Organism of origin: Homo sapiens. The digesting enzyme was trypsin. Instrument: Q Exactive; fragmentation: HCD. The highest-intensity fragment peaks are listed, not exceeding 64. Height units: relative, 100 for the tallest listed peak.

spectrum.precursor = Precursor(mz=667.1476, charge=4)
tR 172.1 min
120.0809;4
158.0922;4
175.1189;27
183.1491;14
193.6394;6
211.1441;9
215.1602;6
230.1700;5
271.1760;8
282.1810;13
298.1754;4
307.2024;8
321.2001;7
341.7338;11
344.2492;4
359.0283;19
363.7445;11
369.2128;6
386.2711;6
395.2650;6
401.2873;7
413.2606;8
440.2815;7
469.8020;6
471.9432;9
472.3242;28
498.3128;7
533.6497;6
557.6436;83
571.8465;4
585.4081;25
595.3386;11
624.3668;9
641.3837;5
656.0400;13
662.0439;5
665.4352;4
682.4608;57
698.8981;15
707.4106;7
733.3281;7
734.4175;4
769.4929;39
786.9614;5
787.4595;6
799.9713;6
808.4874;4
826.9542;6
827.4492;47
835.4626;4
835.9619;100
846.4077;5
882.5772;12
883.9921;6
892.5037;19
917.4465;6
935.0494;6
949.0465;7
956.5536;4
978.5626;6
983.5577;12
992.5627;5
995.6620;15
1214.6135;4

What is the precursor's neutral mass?
2664.561 Da, where the mass equals 4 times (m/z − 1.00728).

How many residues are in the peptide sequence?
Residue count: 23.

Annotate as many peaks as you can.
175.1189 = y1, 401.2873 = y3, 472.3242 = y4, 585.4081 = y5, 682.4608 = y6, 341.7338 = y6(2+), 769.4929 = y7, 882.5772 = y8, 995.6620 = y9, 956.5536 = y18(2+), 386.2711 = b1, 193.6394 = b1(2+), 321.2001 = b4(2+), 413.2606 = b6(2+), 469.8020 = b7(2+), 498.3128 = b8(2+), 571.8465 = b9(2+), 707.4106 = b11(2+), 471.9432 = b11(3+), 835.9619 = b14(2+), 557.6436 = b14(3+), 892.5037 = b15(2+), 595.3386 = b15(3+), 949.0465 = b16(2+), 992.5627 = b17(2+), 662.0439 = b17(3+), 158.0922 = y1-NH3, 271.1760 = y2-NH3, 665.4352 = y6-NH3, 440.2815 = b2-NH3, 624.3668 = b4-NH3, 808.4874 = b6-NH3, 698.8981 = b11-NH3(2+), 734.4175 = b12-NH3(2+), 826.9542 = b14-H2O(2+), 827.4492 = b14-NH3(2+), 883.9921 = b15-NH3(2+), 983.5577 = b17-H2O(2+), 183.1491 = internal PL-CO, 211.1441 = internal PL, 282.1810 = internal PLA, 298.1754 = internal PSI, 369.2128 = internal APSI, 395.2650 = internal PLAL, 120.0809 = immonium F, 230.1700 = intact tag

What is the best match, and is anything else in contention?
(tmt)-RAPSIALGFRDAADLLSPLALLR
Confidence: confident

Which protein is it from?
Major facilitator superfamily domain-containing protein 10 (MFSD10, Q14728), residues 231 to 253.

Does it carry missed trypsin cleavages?
After R1 and R10; 2 in total.

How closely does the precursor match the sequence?
The calculated m/z equals 667.1483; accordingly, the error equals -1.1 ppm.

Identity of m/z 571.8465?
At m/z 571.8465: b9(2+), corresponding to the first 9 residues (RAPSIALGF), charge 2+.